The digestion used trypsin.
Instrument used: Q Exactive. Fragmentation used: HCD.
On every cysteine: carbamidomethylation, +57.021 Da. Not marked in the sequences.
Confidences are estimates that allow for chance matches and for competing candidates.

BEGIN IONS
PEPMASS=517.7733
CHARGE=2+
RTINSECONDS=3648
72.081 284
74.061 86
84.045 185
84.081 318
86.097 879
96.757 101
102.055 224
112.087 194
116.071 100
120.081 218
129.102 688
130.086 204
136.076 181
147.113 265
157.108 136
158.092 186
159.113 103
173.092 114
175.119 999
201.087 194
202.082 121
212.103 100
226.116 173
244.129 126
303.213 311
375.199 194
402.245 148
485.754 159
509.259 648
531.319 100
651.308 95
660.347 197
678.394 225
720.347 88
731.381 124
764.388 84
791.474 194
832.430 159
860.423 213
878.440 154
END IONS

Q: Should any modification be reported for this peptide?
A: No modifications to list.

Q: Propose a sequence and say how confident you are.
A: RNIFEAER
Probability correct: 99%
Lower-ranked matches: -

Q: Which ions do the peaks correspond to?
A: Imm-E-H2O at 84.05, Imm-L/I at 86.10, Imm-E at 102.06, Imm-R-NH3 at 112.09, Imm-F at 120.08, y(1)-H2O at 157.11, y(1)-NH3 at 158.09, internal EA-CO at 173.09, y(1) at 175.12, internal EA at 201.09, y(3) at 375.20, p-NH3++ at 509.26, y(5) at 651.31, b(5) at 660.35, b(6) at 731.38, y(6) at 764.39, a(7) at 832.43, b(7) at 860.42, y(7) at 878.44